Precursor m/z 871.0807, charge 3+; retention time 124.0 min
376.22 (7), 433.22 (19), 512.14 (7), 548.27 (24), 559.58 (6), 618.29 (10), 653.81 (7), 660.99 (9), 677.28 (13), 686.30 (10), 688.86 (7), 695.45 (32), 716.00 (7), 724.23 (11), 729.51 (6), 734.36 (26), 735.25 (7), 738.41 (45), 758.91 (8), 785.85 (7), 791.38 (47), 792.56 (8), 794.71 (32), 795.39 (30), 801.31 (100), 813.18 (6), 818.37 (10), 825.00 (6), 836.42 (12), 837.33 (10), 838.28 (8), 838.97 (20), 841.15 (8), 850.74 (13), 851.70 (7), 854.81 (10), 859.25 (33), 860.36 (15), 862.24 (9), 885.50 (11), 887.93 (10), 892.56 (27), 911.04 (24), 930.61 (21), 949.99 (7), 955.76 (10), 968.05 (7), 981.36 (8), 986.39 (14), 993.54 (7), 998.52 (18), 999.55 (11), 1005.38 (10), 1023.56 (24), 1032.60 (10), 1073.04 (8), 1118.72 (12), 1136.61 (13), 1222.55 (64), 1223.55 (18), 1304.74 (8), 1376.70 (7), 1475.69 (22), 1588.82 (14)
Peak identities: 376.22 is y1 | 433.22 is y2 | 512.14 is y8^2+ | 548.27 is y3 | 618.29 is y10^2+ | 677.28 is y4 | 688.86 is b9^2+ | 695.45 is y12^2+ | 729.51 is b10-H2O^2+ | 734.36 is y5 | 735.25 is y5 isotope | 738.41 is b10^2+ | 785.85 is b11-H2O^2+ | 791.38 is y6 | 792.56 is y6 isotope | 794.71 is b11^2+ | 818.37 is b4 | 892.56 is y7 | 911.04 is b13^2+ | 930.61 is b14-H2O^2+ | 968.05 is b15^2+ | 1023.56 is y8 | 1032.60 is b16^2+ | 1118.72 is b18^2+ | 1136.61 is y9 | 1222.55 is b7 | 1223.55 is b7 isotope | 1376.70 is b9 | 1475.69 is b10 | 1588.82 is b11
Assignment: [+229.1629]-C[+57.0215]IEWDC[+57.0215]EPGVIMTGGEDGK[+229.1629]
P(correct): 99%
Modified residues: a TMT 6/10/11-plex tag on the N-terminus, carbamidomethylation on C1, carbamidomethylation on C6 and a TMT 6/10/11-plex tag on K19; Molecular formula: C105[13C]8H177N25[15N]2O37S3; Share of listed intensity explained: 55%; Cleavages seen: 12 of 18; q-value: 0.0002; Neutral mass: 2610.220 Da; Residues whose order the peaks leave open: C1-W4, D5-E7, P8-G9

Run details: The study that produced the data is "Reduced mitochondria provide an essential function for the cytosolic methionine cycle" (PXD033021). In terms of species, the sample is from Paratrimastix pyriformis. Conditions of this sample: material: cells; tmt channels: differential centrifugation subcellular fractions (LOPIT). Proteins were cut into peptides with trypsin. Note that the data were acquired on Orbitrap Fusion with CID fragmentation. The fragment scans are low resolution (about ±0.5 m/z).